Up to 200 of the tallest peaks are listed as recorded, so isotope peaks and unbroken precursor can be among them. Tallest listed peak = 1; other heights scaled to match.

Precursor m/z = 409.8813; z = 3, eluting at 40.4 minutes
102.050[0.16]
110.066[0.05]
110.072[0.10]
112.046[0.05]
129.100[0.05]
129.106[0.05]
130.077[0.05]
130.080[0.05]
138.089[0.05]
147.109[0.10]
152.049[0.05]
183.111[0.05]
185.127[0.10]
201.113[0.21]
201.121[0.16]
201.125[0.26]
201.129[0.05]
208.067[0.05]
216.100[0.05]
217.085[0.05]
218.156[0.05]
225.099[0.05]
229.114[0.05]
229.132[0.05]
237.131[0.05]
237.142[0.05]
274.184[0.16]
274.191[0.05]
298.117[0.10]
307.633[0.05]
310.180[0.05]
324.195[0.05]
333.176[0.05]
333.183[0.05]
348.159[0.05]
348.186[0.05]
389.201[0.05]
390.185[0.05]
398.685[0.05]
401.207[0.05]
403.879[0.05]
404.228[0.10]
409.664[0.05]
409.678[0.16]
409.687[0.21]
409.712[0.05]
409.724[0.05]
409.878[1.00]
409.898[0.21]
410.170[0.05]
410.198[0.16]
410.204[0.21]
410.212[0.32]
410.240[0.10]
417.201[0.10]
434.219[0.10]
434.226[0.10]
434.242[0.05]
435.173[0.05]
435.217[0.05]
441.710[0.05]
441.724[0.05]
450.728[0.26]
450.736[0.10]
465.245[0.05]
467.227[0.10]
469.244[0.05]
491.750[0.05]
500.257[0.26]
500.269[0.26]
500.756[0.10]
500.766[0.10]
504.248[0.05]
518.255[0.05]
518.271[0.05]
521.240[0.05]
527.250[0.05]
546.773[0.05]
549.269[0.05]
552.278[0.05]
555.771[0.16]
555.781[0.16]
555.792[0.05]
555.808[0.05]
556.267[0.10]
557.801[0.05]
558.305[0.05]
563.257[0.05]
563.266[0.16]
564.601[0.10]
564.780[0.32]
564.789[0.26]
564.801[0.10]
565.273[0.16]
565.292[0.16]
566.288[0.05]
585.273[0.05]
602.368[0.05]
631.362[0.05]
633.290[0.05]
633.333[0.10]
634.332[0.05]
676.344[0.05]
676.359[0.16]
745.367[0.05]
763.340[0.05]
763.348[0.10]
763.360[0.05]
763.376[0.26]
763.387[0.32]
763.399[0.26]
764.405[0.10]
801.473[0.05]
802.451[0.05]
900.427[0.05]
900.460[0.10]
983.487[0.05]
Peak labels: 333.176 y3; 434.226 y4; 563.266 y5; 676.344 y6; 763.387 y7; 900.427 y8; 450.728 y8 2+; 500.257 y9 2+; 564.780 y10 2+; 229.114 b2; 465.245 b4; 552.278 b5; 333.183 b6 2+; 417.201 y4-NH3; 745.367 y7-H2O; 441.724 y8-H2O 2+; 491.750 y9-NH3 2+; 555.771 y10-H2O 2+; 310.180 b3-H2O; 201.125 a2; 403.879 prec-H2O 3+; 409.878 prec 3+; 467.227 internal HSIE; 110.072 immonium H; 500.756 y9 2+ isotope
Interpretation: VEVHSIETGEK (0.99)
Mods: none | Formula: C52H86N14O20 | Precursor error: +6.3 ppm | Explained intensity: 32% | Source protein: Large ribosomal subunit protein uL4 C-terminal domain-containing protein (CHLRE_09g397697v5, A8J0I0) | Cleavage: one end was not made by the enzyme | Residues the ladder does not order: G9-K11

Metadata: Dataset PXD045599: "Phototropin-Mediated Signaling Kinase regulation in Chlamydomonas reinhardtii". This one is from Chlamydomonas reinhardtii. The protein sample was treated with trypsin for digestion. Spectra from TripleTOF 5600.